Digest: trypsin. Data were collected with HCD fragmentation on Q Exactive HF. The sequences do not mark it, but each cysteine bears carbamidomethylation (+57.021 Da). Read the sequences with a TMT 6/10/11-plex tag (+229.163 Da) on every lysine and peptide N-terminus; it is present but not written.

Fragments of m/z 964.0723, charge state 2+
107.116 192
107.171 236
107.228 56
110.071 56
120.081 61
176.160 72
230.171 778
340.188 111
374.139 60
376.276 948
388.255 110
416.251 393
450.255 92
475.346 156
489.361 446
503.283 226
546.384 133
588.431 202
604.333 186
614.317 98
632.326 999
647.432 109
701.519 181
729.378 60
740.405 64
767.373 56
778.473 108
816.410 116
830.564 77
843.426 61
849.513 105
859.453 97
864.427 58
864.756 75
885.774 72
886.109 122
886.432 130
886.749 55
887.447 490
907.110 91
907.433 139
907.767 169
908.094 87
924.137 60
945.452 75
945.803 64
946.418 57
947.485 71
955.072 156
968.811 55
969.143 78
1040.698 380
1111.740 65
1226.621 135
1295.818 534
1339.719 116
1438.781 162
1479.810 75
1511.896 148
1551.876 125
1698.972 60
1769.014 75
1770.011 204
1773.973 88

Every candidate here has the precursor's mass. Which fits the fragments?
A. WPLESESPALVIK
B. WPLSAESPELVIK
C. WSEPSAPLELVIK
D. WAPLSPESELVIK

(C)

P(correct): 99%
Fragment matches:
y1: 376.276
y2: 489.361
y3: 588.431
y4: 701.519
y5: 830.564
y7: 1040.698
y8: 1111.740
y10: 1295.818
y12: 1511.896
b1: 416.251
b2: 503.283
b3: 632.326
b4: 729.378
b5: 816.410
b6: 887.447
b9: 1226.621
b10: 1339.719
b11: 1438.781
b12: 1551.876
b3-H2O: 614.317
a1: 388.255
a3: 604.333
a6: 859.453
p-H2O^2: 955.072
int. PLE: 340.188
intact tag: 230.171